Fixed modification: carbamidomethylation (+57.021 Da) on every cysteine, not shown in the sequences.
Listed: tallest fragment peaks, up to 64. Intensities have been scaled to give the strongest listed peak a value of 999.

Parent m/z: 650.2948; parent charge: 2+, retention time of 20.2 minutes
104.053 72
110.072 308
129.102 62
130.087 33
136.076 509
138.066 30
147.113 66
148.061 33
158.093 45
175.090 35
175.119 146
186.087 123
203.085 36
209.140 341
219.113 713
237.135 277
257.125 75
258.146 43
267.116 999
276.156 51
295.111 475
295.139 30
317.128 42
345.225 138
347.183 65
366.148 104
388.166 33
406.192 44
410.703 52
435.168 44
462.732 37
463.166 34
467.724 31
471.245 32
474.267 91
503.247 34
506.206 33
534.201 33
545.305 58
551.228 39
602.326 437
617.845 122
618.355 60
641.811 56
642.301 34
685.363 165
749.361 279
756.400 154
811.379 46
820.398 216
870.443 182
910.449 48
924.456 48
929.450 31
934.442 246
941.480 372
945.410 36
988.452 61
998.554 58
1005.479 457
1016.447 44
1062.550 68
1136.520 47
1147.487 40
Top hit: YMANAM[+15.9949]GAEGIR (prob. 0.99)
Modifications: oxidation on M6
Chemical formula: C53H86N16O18S2
Bonds covered: 10 of 11
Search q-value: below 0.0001
From protein: Enoyl-[acyl-carrier-protein] reductase [NADH] (fabI, A0A6L9JFZ7)
Residues: 172-183
Precursor neutral mass: 1298.575 Da
Order not shown by the fragments: G10-I11
Annotated peaks:
| m/z | ion |
|---|---|
| 104.053 | immonium M |
| 136.076 | immonium Y |
| 158.093 | y1-NH3 |
| 175.090 | internal MA-CO |
| 175.119 | y1 |
| 186.087 | internal AN |
| 203.085 | internal MA |
| 257.125 | internal ANA |
| 267.116 | a2 |
| 295.111 | b2 |
| 317.128 | internal MAN |
| 345.225 | y3 |
| 366.148 | b3 |
| 388.166 | internal MANA |
| 410.703 | y8^2 |
| 463.166 | b4-NH3 |
| 467.724 | y9^2 |
| 471.245 | y10-CH4SO^2 |
| 474.267 | y4 |
| 503.247 | y10^2 |
| 534.201 | b5-NH3 |
| 545.305 | y5 |
| 551.228 | b5 |
| 602.326 | y6 |
| 685.363 | y7-CH4SO |
| 749.361 | y7 |
| 756.400 | y8-CH4SO |
| 820.398 | y8 |
| 870.443 | y9-CH4SO |
| 934.442 | y9 |
| 941.480 | y10-CH4SO |
| 988.452 | y10-NH3 |
| 1005.479 | y10 |
| 1136.520 | y11 |

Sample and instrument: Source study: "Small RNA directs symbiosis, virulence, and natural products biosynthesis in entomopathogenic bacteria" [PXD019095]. The sample originates from Photorhabdus laumondii. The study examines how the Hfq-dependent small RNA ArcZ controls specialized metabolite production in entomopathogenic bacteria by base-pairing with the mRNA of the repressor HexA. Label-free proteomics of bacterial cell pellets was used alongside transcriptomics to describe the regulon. enzyme=trypsin. These spectra were measured on Q Exactive.